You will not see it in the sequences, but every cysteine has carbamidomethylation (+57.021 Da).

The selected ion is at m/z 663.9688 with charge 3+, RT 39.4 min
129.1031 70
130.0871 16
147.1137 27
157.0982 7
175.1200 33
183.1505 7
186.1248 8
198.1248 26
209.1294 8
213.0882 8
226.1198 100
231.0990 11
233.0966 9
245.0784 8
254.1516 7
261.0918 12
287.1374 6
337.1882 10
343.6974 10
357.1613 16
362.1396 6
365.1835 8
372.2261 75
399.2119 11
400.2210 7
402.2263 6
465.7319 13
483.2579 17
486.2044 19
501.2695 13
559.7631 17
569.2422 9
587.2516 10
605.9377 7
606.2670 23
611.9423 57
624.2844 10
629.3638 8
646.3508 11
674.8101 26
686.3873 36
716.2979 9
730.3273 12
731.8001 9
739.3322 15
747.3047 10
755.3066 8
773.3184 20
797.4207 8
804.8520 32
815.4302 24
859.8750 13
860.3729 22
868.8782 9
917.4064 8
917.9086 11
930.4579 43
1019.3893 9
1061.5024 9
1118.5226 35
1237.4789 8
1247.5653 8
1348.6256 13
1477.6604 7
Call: (+43.01)-LPQMETEGMDEGKEPQK (fair)
Fragment matches: 226.1198: internal PQ, 372.2261: y3, 129.1031: a1, 611.9423: y16(3+), 930.4579: y8, 686.3873: y6, 1118.5226: y10, 804.8520: y14(2+), 147.1137: y1, 198.1248: internal PQ-28, 674.8101: y12(2+), 815.4302: y7, 860.3729: y15-17(2+), 486.2044: internal PQME, 559.7631: y10(2+), 483.2579: y4-18, 357.1613: internal PQM, 130.0871: y1-17, 739.3322: y13(2+), 501.2695: y4, 859.8750: y15-18(2+), 465.7319: y8(2+), 730.3273: y13-18(2+), 261.0918: internal ME, 399.2119: y7-18(2+), 917.9086: y16(2+)+i, 231.0990: internal ET, 587.2516: internal PQMET, 343.6974: y6(2+), 624.2844: y11(2+), 1061.5024: y9, 233.0966: internal ME-28, 868.8782: y15(2+), 716.2979: internal PQMETE, 1247.5653: y11, 186.1248: internal GK, 365.1835: b3-17, 917.4064: y16(2+), 797.4207: y7-18, 629.3638: y5, 245.0784: internal DE, 213.0882: internal ET-18, 1477.6604: y13, 254.1516: b2, 157.0982: b1, 362.1396: internal MET

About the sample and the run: Proteins were proteolysed with trypsin. Instrument: Orbitrap Exploris 480 (fragmentation by HCD).